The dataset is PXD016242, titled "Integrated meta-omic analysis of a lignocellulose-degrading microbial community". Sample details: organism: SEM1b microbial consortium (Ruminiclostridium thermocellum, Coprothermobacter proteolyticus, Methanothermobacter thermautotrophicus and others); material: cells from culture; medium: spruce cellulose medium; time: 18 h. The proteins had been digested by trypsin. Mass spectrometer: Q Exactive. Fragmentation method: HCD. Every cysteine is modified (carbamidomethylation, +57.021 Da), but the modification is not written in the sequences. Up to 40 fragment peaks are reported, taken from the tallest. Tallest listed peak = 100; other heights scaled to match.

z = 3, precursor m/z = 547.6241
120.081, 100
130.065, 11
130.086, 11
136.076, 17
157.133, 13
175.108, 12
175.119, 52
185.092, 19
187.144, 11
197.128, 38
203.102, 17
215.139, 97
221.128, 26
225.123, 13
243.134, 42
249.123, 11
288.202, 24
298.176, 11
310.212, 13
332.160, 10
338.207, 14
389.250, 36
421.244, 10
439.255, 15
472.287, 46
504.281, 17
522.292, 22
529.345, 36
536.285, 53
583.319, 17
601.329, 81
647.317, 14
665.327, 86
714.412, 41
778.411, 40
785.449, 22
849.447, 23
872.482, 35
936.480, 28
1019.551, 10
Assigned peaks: 175.119 [y1] | 288.202 [y2] | 389.250 [y3] | 536.285 [y4] | 665.327 [y5] | 778.411 [y6] | 849.447 [y7] | 936.480 [y8] | 243.134 [b2] | 472.287 [y4-CH4SO] | 601.329 [y5-CH4SO] | 647.317 [y5-H2O] | 714.412 [y6-CH4SO] | 785.449 [y7-CH4SO] | 872.482 [y8-CH4SO] | 1019.551 [y9-CH4SO] | 225.123 [b2-H2O] | 338.207 [b3-H2O] | 439.255 [b4-H2O] | 215.139 [a2] | 175.108 [internal TT-CO] | 185.092 [internal TT-H2O] | 203.102 [internal TT] | 221.128 [internal TF-CO] | 249.123 [internal TF] | 120.081 [immonium F]
Top hit: ELITTFSALEM[Oxidation]TLR
Reliability: secure
Mods: oxidation on M11; Calculated monoisotopic mass: 1639.8491 Da; Error: +0.8 ppm; Share of listed intensity explained: 80%